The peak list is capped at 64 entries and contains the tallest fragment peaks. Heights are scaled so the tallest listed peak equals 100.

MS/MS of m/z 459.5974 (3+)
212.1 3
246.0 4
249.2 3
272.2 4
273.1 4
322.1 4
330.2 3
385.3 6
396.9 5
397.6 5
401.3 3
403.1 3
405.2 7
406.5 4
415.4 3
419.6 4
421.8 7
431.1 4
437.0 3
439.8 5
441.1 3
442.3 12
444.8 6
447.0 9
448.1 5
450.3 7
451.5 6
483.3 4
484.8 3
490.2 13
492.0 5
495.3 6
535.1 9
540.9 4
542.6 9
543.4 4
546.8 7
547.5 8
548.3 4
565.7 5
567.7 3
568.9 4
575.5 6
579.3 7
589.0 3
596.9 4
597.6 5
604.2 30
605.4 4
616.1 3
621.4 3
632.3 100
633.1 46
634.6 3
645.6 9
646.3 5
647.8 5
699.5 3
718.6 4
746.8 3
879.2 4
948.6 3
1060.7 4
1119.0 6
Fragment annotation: 490.2 (y9++) | 547.5 (y10++) | 604.2 (y11++) | 632.3 (y12++)
Ranking:
1. IGLDVAASEFKVK (firm, 98%)
Chemical formula: C63H105N15O19
Error: -0.5 ppm
Bond coverage: 4 of 12
Source protein: phosphopyruvate hydratase (Q5WQL9)
Residues: 226-238
Precursor neutral mass: 1375.770 Da
Order not shown by the fragments: V5-K13

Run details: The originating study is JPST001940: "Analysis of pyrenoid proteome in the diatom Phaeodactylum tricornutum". The sample analysed here came from Phaeodactylum tricornutum. Protease for the digest: trypsin. Instrument for these spectra: LTQ Orbitrap. The fragment scans are low resolution (about ±0.5 m/z).